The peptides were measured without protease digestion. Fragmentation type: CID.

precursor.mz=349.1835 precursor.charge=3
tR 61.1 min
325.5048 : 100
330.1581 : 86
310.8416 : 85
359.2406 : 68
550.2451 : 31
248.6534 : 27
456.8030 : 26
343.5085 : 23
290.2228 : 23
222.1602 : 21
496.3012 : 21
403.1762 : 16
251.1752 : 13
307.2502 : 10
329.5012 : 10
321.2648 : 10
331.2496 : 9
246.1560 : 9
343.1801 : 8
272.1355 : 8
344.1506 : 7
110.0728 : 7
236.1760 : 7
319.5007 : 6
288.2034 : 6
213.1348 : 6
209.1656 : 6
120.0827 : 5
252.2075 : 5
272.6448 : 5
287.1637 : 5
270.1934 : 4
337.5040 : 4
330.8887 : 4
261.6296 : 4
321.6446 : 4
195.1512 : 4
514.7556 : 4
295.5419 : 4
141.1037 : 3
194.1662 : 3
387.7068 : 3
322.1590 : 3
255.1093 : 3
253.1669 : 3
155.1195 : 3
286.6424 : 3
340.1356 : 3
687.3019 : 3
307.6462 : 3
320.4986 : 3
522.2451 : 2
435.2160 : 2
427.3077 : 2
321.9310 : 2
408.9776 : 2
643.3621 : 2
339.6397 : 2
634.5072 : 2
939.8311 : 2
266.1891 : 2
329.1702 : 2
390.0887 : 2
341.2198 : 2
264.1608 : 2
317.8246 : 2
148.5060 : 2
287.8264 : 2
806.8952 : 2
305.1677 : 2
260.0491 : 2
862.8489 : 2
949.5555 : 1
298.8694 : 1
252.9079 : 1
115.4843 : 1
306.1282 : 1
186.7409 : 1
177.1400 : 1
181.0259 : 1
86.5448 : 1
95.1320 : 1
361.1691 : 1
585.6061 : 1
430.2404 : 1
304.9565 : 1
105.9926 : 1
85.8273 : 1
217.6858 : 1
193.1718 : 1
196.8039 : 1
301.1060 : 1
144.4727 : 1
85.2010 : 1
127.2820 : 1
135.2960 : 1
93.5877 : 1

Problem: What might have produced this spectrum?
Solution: DRMFHIRA [high, 99%]

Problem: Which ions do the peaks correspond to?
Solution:
* 310.8416 = y7+++
* 359.2406 = y3+
* 550.2451 = b4+
* 248.6534 = y4++
* 343.5085 = precursor-NH3+++
* 496.3012 = y4+
* 403.1762 = b3+
* 246.1560 = y2+
* 343.1801 = precursor-H2O+++
* 272.1355 = b2+
* 110.0728 = immonium H
* 120.0827 = immonium F
* 387.7068 = y6++
* 255.1093 = b2-NH3+
* 687.3019 = b5+
* 435.2160 = int. RMF
* 643.3621 = y5+